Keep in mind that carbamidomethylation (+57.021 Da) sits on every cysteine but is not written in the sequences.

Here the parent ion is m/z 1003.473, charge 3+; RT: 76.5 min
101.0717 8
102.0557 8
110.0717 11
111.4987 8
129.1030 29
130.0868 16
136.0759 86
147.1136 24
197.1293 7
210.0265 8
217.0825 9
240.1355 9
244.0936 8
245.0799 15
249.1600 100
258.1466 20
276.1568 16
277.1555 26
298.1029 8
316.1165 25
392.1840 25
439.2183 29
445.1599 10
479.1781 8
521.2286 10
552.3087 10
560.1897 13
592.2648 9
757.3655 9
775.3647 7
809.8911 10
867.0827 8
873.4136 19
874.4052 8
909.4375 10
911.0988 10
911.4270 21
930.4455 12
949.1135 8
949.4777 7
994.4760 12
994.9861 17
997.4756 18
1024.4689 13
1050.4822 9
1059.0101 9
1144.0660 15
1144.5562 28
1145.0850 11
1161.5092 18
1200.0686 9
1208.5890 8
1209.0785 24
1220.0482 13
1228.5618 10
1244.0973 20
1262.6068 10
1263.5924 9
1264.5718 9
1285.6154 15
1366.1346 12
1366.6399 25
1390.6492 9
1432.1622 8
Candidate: YIDEAEGLEKIEN[Deamidated]LQTHDNNEIYEK
Probability: 50%
Lower-ranked matches: YIDEAEGLEKIENLQTHDNNEIYEK with an M+1 precursor, 25%
Either deamidation, or the instrument picked a heavier isotope.
Observed mass: 3007.397 Da
Peak annotations (top candidate):
- y1, 147.1136
- y2, 276.1568
- y3, 439.2183
- y4, 552.3087
- y7, 909.4375
- y8, 1024.4689
- y9, 1161.5092
- y14++, 874.4052
- y16++, 994.9861
- y19++, 1144.5562
- y20++, 1209.0785
- y23++, 1366.6399
- y23+++, 911.4270
- b2, 277.1555
- b3, 392.1840
- b4, 521.2286
- b5, 592.2648
- b12, 1390.6492
- b14++, 809.8911
- b18++, 1050.4822
- b22++, 1285.6154
- y1-H2O, 129.1030
- y1-NH3, 130.0868
- y2-H2O, 258.1466
- y20-H2O++, 1200.0686
- b8-H2O, 873.4136
- b21-H2O++, 1220.0482
- a2, 249.1600
- parent-H2O+++, 997.4756
- int(DE-CO), 217.0825
- int(NE), 244.0936
- int(DE), 245.0799
- int(DEA-H2O), 298.1029
- int(DEA), 316.1165
- int(DEAE), 445.1599
- imm. Q, 101.0717
- imm. E, 102.0557
- imm. H, 110.0717
- imm. Y, 136.0759

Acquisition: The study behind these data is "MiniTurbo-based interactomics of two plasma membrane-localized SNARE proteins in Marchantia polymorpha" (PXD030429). The sample analysed here came from Marchantia polymorpha. Enzymatic digestion was performed using trypsin. Recorded with HCD fragmentation (instrument: Q Exactive).